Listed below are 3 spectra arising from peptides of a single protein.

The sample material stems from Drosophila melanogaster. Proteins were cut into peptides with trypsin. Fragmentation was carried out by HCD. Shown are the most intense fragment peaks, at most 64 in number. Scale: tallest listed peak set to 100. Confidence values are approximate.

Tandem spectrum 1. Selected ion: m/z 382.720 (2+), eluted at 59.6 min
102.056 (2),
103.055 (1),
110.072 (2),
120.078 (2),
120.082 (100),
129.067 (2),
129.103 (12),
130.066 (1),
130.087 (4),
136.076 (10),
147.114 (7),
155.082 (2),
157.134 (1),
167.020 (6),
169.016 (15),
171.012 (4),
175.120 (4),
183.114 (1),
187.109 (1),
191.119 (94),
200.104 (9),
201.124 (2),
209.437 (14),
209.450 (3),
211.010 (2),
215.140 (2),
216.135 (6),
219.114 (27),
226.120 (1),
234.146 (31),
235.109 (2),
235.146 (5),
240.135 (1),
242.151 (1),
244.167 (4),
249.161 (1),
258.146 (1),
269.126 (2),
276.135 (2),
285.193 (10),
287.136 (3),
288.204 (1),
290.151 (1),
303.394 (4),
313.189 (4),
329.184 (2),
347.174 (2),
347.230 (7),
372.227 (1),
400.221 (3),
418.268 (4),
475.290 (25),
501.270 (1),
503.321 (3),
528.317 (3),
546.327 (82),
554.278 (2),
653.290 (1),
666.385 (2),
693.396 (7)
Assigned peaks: 120.082: F immonium, 129.067: AG internal, 129.103: y1-H2O, 130.087: y1-NH3, 147.114: y1, 191.119: a2, 200.104: AGA internal, 201.124: y4-NH3^2, 216.135: y2-H2O, 219.114: b2, 234.146: y2, 242.151: GAI internal, 276.135: FAG internal, 290.151: b3, 313.189: AGAI internal, 329.184: GAIS internal, 347.174: b4, 347.230: y3, 418.268: y4, 475.290: y5, 528.317: y6-H2O, 546.327: y6, 693.396: y7
Likeliest peptide: AFAGAISK, probability 0.99

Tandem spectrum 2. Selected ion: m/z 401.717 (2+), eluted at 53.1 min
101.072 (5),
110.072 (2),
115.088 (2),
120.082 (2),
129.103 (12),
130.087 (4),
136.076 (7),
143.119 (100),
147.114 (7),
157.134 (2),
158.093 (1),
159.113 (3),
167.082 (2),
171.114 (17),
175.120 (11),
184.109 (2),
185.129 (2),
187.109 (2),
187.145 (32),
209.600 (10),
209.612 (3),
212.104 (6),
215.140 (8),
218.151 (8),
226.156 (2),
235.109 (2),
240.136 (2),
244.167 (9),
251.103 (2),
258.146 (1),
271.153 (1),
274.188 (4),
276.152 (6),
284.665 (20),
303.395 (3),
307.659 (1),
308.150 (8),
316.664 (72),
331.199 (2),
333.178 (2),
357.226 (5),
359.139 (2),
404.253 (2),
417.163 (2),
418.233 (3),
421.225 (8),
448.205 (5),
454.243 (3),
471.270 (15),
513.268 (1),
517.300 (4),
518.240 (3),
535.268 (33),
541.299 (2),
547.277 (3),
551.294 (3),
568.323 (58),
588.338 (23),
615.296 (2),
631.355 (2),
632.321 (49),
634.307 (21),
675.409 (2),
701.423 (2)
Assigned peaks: 143.119: a2, 158.093: y1-NH3, 171.114: b2, 175.120: y1, 184.109: PN-CO internal, 212.104: PN internal, 274.188: y2, 284.665: y5-CH4SO^2, 308.150: y5-NH3^2, 316.664: y5^2, 357.226: y3-CH4SO, 359.139: PNM[Oxidation] internal, 421.225: y3, 471.270: y4-CH4SO, 518.240: y4-NH3, 535.268: y4, 568.323: y5-CH4SO, 615.296: y5-NH3, 632.321: y5
Likeliest peptide: GLPNM[Oxidation]VR, probability 0.99

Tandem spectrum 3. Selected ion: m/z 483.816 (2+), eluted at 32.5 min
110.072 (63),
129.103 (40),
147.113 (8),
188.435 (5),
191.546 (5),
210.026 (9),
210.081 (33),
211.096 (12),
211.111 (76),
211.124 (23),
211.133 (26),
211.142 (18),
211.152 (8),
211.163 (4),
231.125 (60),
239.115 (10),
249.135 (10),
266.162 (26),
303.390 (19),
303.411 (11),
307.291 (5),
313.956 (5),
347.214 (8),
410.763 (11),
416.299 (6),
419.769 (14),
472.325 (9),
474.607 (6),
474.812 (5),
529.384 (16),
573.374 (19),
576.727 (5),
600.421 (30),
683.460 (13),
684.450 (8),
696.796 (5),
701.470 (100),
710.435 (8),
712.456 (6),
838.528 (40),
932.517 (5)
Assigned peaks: 110.072: H immonium, 129.103: y1-H2O, 147.113: y1, 211.111: b4-NH3^2, 239.115: HT internal, 249.135: b2-NH3, 266.162: b2, 410.763: b7^2, 416.299: y3, 419.769: y7^2, 474.812: prec-H2O^2, 529.384: y4, 600.421: y5, 683.460: y6-H2O, 701.470: y6, 838.528: y7
Likeliest peptide: KHTALLRK, probability 0.99

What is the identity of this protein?
Cytochrome b-c1 complex subunit 8 (UQCR-Q, Q9VVH5).

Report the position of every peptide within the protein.
AFAGAISK (33-40), GLPNMVR (41-47), KHTALLRK (73-80).

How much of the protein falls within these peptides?
They account for 23 of the protein's 89 residues (26%).